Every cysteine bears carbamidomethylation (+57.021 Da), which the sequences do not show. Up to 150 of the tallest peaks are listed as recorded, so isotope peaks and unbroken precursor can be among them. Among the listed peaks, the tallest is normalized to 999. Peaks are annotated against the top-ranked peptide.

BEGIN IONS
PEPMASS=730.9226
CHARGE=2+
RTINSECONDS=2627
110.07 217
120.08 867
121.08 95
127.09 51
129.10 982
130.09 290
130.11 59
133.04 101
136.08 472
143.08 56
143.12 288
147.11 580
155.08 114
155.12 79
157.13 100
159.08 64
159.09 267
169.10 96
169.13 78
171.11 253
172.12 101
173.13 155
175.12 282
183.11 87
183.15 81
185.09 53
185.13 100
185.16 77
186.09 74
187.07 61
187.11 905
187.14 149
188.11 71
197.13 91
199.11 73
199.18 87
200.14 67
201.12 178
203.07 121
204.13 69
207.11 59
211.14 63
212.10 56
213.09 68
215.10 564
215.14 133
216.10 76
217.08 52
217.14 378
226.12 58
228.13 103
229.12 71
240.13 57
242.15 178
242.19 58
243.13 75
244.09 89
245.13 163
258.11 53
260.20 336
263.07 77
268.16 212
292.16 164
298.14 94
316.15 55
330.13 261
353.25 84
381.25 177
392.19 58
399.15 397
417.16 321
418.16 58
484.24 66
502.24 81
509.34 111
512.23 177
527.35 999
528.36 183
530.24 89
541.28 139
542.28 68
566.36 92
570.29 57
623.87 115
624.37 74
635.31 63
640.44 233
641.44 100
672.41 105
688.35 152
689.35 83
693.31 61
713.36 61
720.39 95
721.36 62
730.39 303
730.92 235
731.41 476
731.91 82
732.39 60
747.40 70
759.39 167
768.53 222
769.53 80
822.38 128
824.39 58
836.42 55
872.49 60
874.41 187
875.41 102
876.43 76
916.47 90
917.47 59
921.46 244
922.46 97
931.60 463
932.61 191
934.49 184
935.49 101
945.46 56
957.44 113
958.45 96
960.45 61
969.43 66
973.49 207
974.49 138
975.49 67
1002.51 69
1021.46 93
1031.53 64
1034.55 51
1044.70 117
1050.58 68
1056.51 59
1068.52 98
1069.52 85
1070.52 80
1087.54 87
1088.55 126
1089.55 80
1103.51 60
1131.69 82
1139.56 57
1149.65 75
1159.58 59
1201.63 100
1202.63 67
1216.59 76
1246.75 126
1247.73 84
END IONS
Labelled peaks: y1 147.11, y2 260.20, y5 527.35, y6 640.44, y7 768.53, y8 931.60, y10 1131.69, y10 2+ 566.36, y11 1246.75, y11 2+ 623.87, b2 215.10, b3 330.13, b4 417.16, b5 530.24, b6 693.31, b8 934.49, b9 1031.53, b10 1088.55, b11 1201.63, y1-H2O 129.10, y1-NH3 130.09, y2-H2O 242.19, b4-H2O 399.15, b5-H2O 512.23, b8-H2O 916.47, a2 187.11, prec 2+ 730.92, int(PG-CO) 127.09, int(GL-CO) 143.12, int(PG) 155.08, int(GL) 171.11, int(SI-CO) 173.13, int(SI-H2O) 183.11, int(IP-CO) 183.15, int(SI) 201.12, int(DS) 203.07, int(IP) 211.14, int(IPG) 268.16, int(YK) 292.16, int(DSI-H2O) 298.14, int(DSI) 316.15, int(IPGL) 381.25, Imm-Y 136.08, y1-H2O M+1 130.11, a2 M+1 188.11, b2 M+1 216.10, b4 M+1 418.16, y5 M+1 528.36, y11 2+ M+1 624.37, y6 M+1 641.44, y7 M+1 769.53, b8-H2O M+1 917.47, y8 M+1 932.61, b8 M+1 935.49, b10 M+1 1089.55, b11 M+1 1202.63
Interpretation: DVDSIYKIPGLLK (secure)
Modified residues: none | Calculated mass: 1459.8286 Da | Precursor mass error: +1.4 ppm | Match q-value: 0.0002 | Precursor neutral mass: 1459.831 Da

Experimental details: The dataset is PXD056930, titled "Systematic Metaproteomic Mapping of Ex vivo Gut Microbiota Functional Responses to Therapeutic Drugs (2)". Recorded for this sample: organism: human gut metagenome; material: feces (ex vivo cultured gut microbiota). Digestion of the proteins employed trypsin. Fragmentation was carried out by HCD, with Orbitrap Exploris 480 as the instrument.